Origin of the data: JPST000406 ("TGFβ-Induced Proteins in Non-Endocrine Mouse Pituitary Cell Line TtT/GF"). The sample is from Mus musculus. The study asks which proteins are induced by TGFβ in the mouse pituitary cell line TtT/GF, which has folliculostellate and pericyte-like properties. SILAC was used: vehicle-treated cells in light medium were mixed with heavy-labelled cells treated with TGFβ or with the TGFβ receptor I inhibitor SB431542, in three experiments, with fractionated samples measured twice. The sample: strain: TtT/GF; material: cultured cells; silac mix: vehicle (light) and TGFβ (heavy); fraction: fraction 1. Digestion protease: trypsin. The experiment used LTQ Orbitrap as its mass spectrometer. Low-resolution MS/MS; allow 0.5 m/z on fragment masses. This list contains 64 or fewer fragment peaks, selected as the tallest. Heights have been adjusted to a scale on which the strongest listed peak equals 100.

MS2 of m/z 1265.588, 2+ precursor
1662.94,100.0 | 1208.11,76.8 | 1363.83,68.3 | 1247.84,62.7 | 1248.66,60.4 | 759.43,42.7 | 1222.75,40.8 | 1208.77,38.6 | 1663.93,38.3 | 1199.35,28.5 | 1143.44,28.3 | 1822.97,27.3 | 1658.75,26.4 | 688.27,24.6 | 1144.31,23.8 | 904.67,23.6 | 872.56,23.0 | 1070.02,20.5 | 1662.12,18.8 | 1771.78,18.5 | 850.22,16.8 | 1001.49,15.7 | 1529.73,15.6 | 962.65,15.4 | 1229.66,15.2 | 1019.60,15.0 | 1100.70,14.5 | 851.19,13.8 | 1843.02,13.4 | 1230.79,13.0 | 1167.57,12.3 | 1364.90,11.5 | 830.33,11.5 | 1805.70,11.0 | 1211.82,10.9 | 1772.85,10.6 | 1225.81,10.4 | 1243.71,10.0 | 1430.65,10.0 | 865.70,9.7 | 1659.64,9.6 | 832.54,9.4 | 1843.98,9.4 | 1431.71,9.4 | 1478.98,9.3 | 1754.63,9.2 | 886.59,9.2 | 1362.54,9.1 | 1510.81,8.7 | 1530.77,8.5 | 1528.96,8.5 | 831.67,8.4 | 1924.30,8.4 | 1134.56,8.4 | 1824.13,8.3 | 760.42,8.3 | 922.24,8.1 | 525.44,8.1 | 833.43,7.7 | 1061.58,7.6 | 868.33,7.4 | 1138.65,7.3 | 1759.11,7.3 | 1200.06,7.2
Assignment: DEFTNTC[Carbamidomethyl]PSDK[Label:13C(6)]EVEIAYSDVAK[Label:13C(6)]
Assignment confidence: 99%
Modifications: carbamidomethylation on C7, a heavy SILAC label on K11 and a heavy SILAC label on K22
Matched intensity: 55%
Backbone bonds with an ion: 14 of 21
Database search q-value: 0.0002
Protein match: Chloride intracellular channel protein 4 (Clic4, Q9QYB1)
Taxon: Mus musculus
Neutral mass: 2529.161 Da
Order taken from the database: E2-F3, P8-D10, S18-K22
Assigned peaks:
1662.94,100.0 (y15) | 1208.11,76.8 (y21++) | 1363.83,68.3 (y12) | 1247.84,62.7 (?) | 1248.66,60.4 (?) | 759.43,42.7 (y7) | 1222.75,40.8 (?) | 1208.77,38.6 (?) | 1663.93,38.3 (y15 13C) | 1199.35,28.5 (?) | 1143.44,28.3 (?) | 1822.97,27.3 (y16) | 1658.75,26.4 (b14) | 688.27,24.6 (y6) | 1144.31,23.8 (?) | 904.67,23.6 (?) | 872.56,23.0 (y8) | 1070.02,20.5 (y19++) | 1662.12,18.8 (?) | 1771.78,18.5 (b15) | 850.22,16.8 (?) | 1001.49,15.7 (y9) | 1529.73,15.6 (b13) | 962.65,15.4 (y17++) | 1229.66,15.2 (y11) | 1019.60,15.0 (y18++) | 1100.70,14.5 (y10) | 851.19,13.8 (?) | 1843.02,13.4 (?) | 1230.79,13.0 (y11 13C) | 1167.57,12.3 (b10) | 1364.90,11.5 (y12 13C) | 830.33,11.5 (?) | 1805.70,11.0 (?) | 1211.82,10.9 (?) | 1772.85,10.6 (b15 13C) | 1225.81,10.4 (?) | 1243.71,10.0 (?) | 1430.65,10.0 (b12) | 865.70,9.7 (?) | 1659.64,9.6 (b14 13C) | 832.54,9.4 (?) | 1843.98,9.4 (?) | 1431.71,9.4 (b12 13C) | 1478.98,9.3 (?) | 1754.63,9.2 (?) | 886.59,9.2 (b15++) | 1362.54,9.1 (?) | 1510.81,8.7 (?) | 1530.77,8.5 (b13 13C) | 1528.96,8.5 (?) | 831.67,8.4 (?) | 1924.30,8.4 (?) | 1134.56,8.4 (?) | 1824.13,8.3 (y16 13C) | 760.42,8.3 (y7 13C) | 922.24,8.1 (?) | 525.44,8.1 (y5) | 833.43,7.7 (?) | 1061.58,7.6 (?) | 868.33,7.4 (b7) | 1138.65,7.3 (?) | 1759.11,7.3 (?) | 1200.06,7.2 (?)